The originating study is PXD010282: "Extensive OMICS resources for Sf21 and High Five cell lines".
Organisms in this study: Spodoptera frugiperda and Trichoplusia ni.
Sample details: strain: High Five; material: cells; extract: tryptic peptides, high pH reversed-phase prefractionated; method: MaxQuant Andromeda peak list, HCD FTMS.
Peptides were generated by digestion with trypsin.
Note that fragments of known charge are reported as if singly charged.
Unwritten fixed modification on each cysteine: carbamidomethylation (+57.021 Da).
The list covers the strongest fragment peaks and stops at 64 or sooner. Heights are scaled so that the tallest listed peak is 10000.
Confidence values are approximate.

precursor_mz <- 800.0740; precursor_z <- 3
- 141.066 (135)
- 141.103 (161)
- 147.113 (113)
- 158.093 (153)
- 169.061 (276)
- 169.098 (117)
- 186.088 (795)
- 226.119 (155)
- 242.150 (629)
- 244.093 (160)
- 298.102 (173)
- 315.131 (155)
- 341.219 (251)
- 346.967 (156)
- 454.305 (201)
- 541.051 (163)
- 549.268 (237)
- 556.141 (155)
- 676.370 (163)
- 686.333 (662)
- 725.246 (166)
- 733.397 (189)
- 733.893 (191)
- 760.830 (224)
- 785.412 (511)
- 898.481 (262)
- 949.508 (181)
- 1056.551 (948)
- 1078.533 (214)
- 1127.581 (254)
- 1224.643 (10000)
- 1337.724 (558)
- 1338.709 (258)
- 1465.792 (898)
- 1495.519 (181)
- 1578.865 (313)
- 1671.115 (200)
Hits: {"ANEGDAYVLGALPAGTIVHCIEK": "99%"}
Calculated monoisotopic mass: 2397.1998 Da | Error: +0.1 ppm | Intensity explained: 88% | Bonds covered: 13 of 22 | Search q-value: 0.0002 | Source protein: 39S ribosomal protein L2, mitochondrial (LOC113503611, A0A7E5WM90) | Position in protein: 159-181 | Observed mass: 2397.200 Da | Order taken from the database: A1-N2, G4-V8, G10-A11, G15-T16, C20-E22
Peak annotations: 141.10 int(PA-CO), 147.11 y1, 158.09 a2, 169.06 b2-NH3, 169.10 int(PA), 186.09 b2, 226.12 int(PAG), 242.15 int(LGA), 244.09 int(NE), 298.10 b3-NH3, 315.13 b3, 341.22 int(VLGA), 549.27 y4, 686.33 y5, 733.40 y14++, 733.89 y14++ iso1, 785.41 y6, 898.48 y7, 1056.55 y9, 1127.58 y10, 1224.64 y11, 1337.72 y12, 1465.79 y14, 1578.87 y15